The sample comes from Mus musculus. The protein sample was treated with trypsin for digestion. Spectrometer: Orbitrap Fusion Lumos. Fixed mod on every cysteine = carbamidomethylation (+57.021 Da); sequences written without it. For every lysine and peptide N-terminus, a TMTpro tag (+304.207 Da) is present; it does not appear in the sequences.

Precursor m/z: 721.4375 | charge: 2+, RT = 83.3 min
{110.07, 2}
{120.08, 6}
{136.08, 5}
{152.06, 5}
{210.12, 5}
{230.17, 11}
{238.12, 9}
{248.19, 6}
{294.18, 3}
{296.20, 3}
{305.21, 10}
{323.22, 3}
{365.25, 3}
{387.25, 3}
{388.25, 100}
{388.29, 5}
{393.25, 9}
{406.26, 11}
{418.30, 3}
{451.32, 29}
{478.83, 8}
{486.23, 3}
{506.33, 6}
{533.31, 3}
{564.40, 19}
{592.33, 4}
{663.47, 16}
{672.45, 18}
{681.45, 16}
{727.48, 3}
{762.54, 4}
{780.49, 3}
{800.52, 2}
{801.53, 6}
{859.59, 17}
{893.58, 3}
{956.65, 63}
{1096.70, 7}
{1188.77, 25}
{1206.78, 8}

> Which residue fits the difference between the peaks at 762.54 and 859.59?
It works out to 97.05, which fits proline (P) (residue mass 97.05).

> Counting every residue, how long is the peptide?
Residue count: 7.

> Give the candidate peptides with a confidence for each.
T(ph)PPVVIK (confidence 99%)

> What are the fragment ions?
{"451.32": "y(1)", "564.40": "y(2)", "663.47": "y(3)", "762.54": "y(4)", "859.59": "y(5)", "956.65": "y(6)", "478.83": "y(6)^2", "486.23": "b(1)", "780.49": "b(5)-98", "893.58": "b(6)-98", "672.45": "parent-98^2", "294.18": "internal PPV", "296.20": "internal PVV", "393.25": "internal PPVV", "506.33": "internal PPVVI", "305.21": "tag ion"}

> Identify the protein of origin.
Synapse-associated protein 1 (Syap1, Q9D5V6), residues 262 to 268.

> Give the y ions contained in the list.
y1, y2, y3, y4, y5 and y6.

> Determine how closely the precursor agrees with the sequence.
The error is +0.1 ppm relative to the theoretical m/z of 721.4374.

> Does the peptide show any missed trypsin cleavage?
No missed cleavages.